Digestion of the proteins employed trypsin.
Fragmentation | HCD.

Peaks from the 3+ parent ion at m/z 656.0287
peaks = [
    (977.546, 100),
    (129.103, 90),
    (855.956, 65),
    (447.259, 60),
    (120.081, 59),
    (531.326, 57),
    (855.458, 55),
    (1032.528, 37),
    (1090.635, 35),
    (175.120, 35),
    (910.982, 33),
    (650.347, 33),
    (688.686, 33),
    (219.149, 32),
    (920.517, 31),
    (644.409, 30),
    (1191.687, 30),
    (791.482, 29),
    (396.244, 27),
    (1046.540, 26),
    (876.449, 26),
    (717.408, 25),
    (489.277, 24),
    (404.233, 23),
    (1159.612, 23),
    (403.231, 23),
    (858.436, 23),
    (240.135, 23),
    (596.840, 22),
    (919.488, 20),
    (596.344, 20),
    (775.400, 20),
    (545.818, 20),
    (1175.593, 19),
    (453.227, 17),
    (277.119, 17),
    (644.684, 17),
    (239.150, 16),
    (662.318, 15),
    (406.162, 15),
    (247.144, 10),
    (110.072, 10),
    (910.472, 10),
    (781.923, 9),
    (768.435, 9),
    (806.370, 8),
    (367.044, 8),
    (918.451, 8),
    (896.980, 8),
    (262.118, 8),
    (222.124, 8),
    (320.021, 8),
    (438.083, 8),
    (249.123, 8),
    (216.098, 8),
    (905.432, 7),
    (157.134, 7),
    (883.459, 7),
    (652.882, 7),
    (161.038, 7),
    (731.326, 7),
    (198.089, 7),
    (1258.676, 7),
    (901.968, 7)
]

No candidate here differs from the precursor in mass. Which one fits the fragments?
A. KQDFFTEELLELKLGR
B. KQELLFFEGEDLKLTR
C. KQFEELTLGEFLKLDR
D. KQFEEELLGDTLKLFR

C = KQFEELTLGEFLKLDR.

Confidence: 0.99
Interpreted peaks: imm F 120.081; y1 175.120; b2-H2O 239.150; b2-NH3 240.135; int(FE-CO) 249.123; int(FE) 277.119; y6++ 396.244; y3 403.231; b3 404.233; int(FEE) 406.162; y8++ 489.277; y4 531.326; y9++ 545.818; y10++ 596.344; y5 644.409; precursor-NH3+++ 650.347; y11++ 652.882; b5 662.318; y12++ 717.408; b6 775.400; y13++ 781.923; y6 791.482; y14++ 855.458; y14++ 13C 855.956; b7-H2O 858.436; b7 876.449; y15-H2O++ 910.472; y15-NH3++ 910.982; y15++ 919.488; y7 920.517; y8 977.546; b9 1046.540; y9 1090.635; b10 1175.593; y10 1191.687